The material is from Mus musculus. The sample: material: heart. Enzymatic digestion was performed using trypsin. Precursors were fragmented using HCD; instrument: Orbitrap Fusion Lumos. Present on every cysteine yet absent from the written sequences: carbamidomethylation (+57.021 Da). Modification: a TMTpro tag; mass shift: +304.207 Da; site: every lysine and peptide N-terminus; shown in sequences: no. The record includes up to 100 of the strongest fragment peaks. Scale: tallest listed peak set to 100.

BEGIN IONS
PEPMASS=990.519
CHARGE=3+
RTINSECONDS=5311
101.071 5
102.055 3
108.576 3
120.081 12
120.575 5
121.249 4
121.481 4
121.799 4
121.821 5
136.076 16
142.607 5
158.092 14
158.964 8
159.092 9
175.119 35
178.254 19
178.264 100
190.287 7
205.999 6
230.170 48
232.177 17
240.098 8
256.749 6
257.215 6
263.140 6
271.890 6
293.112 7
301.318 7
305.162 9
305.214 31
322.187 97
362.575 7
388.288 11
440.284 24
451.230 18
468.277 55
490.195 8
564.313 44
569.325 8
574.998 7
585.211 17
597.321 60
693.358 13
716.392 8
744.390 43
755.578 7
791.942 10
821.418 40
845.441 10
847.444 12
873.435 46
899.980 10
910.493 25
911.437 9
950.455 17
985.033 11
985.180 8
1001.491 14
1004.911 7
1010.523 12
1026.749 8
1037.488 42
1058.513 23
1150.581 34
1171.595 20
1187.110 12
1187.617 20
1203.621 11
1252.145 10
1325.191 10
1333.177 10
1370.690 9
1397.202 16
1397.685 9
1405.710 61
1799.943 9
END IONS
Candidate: YEFEQGLSEKLSEQELEFR (confidence 0.99)
Intensity explained: 61%
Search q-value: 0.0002
Species: Mus musculus
Explained peaks: Q immonium (101.07), E immonium (102.06), F immonium (120.08), Y immonium (136.08), y1-NH3 (158.09), y1 (175.12), y2-NH3 (305.16), tag ion (305.21), y2 (322.19), a1 (440.28), y3 (451.23), b1 (468.28), y4 (564.31), a2 (569.33), b2 (597.32), y5 (693.36), a3 (716.39), b3 (744.39), y10++ (791.94), y6 (821.42), a4 (845.44), b4 (873.44), y12++ (899.98), b10++ (910.49), y7 (950.46), y14++ (985.03), b5 (1001.49), y8 (1037.49), b6 (1058.51), y9 (1150.58), b7 (1171.60), y17++ (1187.11), y17++ isotope (1187.62), b15++ (1203.62)